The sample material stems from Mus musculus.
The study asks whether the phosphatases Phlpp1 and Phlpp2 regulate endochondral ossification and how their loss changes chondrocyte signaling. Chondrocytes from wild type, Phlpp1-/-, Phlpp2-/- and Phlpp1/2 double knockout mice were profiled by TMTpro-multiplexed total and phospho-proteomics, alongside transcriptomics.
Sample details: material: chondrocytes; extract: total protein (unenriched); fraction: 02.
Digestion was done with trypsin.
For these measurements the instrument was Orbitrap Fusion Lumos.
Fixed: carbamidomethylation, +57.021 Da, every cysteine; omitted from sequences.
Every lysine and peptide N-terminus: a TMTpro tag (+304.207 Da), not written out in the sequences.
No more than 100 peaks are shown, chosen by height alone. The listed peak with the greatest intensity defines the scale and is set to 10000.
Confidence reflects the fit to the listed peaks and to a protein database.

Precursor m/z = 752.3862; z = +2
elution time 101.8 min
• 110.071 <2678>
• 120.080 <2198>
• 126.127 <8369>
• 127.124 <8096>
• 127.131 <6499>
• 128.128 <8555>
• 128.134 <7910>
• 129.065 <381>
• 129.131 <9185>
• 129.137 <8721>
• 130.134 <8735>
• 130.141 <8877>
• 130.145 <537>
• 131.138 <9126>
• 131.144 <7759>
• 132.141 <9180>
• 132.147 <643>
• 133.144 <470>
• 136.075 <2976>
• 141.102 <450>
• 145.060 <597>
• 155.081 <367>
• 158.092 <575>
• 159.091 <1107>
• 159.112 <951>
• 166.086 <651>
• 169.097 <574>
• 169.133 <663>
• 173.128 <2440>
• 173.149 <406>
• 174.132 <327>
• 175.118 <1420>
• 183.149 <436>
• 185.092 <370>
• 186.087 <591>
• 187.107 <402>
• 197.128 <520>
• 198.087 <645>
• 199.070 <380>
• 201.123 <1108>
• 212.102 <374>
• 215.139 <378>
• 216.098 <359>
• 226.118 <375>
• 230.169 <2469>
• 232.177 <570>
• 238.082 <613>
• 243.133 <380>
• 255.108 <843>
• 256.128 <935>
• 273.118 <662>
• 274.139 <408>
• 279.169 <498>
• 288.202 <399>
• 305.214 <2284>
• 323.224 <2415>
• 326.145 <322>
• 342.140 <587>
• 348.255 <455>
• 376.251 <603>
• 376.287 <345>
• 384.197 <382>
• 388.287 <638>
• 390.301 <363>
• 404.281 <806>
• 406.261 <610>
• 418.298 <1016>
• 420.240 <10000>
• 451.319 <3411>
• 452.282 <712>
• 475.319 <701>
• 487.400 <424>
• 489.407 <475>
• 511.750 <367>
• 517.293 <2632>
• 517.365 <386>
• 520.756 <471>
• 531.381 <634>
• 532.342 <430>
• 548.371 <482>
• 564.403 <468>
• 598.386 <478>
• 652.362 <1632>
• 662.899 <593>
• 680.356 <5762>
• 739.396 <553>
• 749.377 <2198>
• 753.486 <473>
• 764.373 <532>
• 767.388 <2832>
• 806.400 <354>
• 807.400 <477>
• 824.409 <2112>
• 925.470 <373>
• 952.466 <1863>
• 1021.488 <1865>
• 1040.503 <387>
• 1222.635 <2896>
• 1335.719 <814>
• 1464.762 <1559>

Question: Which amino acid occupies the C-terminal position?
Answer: Phenylalanine, F.

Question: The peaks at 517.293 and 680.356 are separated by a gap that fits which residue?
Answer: Delta = 163.063; match: tyrosine (Y) (residue mass 163.063).

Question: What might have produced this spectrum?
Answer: DPYSGQSVSLF, 0.99

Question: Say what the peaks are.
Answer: 166.086 y1, 279.169 y2, 420.240 b1, 517.293 b2, 680.356 b3, 767.388 b4, 824.409 b5, 952.466 b6, 749.377 b4-H2O, 806.400 b5-H2O, 1021.488 b7-H2O, 652.362 a3, 739.396 a4, 255.108 internal-SGQ-H2O, 256.128 internal-SVS-H2O, 273.118 internal-SGQ, 274.139 internal-SVS, 120.080 imm(F), 136.075 imm(Y), 305.214 whole tag, 126.127 reporter, 127.124 reporter, 127.131 reporter, 128.128 reporter, 128.134 reporter, 129.131 reporter, 129.137 reporter, 130.134 reporter, 130.141 reporter, 130.145 reporter, 131.138 reporter, 131.144 reporter, 132.141 reporter, 132.147 reporter, 133.144 reporter

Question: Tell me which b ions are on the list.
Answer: b1, b2, b3, b4, b5 and b6.

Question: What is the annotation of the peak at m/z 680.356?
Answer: m/z 680.356 represents b3, namely the first 3 residues (DPY), charge 1+.

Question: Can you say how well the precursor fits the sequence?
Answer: We calculate m/z 752.3862, so the error is +0.1 ppm.